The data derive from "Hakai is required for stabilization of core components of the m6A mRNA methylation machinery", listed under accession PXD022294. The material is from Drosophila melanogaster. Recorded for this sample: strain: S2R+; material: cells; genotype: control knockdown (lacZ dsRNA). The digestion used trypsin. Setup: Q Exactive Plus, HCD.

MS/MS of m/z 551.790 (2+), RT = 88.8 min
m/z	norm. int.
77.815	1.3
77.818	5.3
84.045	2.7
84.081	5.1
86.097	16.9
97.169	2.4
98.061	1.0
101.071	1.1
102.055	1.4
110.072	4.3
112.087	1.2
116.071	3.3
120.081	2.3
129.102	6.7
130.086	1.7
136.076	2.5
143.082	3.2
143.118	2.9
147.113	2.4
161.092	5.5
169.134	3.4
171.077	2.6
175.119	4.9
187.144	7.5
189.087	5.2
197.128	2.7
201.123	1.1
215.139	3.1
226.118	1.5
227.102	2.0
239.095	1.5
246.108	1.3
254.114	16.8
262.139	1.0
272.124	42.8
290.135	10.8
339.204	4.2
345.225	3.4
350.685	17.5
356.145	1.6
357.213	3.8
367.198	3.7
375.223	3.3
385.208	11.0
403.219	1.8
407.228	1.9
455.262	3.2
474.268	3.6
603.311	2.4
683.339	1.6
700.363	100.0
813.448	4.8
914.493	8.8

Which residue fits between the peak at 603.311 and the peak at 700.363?
gap=97.052; residue=proline (P); residue mass=97.053

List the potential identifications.
1. STTIPEELGR | 99%

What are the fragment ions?
imm. E-H2O	84.045
imm. L/I	86.097
imm. E	102.055
imm. R-NH3	112.087
a2	161.092
b2-H2O	171.077
y1	175.119
internal-TI-CO	187.144
b2	189.087
internal-TI-H2O	197.128
internal-TI	215.139
internal-PE	227.102
a3	262.139
b3-H2O	272.124
b3	290.135
y3	345.225
y6^2	350.685
internal-PEE	356.145
a4	375.223
b4-H2O	385.208
b4	403.219
y7^2	407.228
y4	474.268
y5	603.311
y6-NH3	683.339
y6	700.363
y7	813.448
y8	914.493

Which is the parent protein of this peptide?
Phospholipid-transporting ATPase (CG6263, Q9VK06), residues 551 to 560; it is shared, with other genes numbering 4.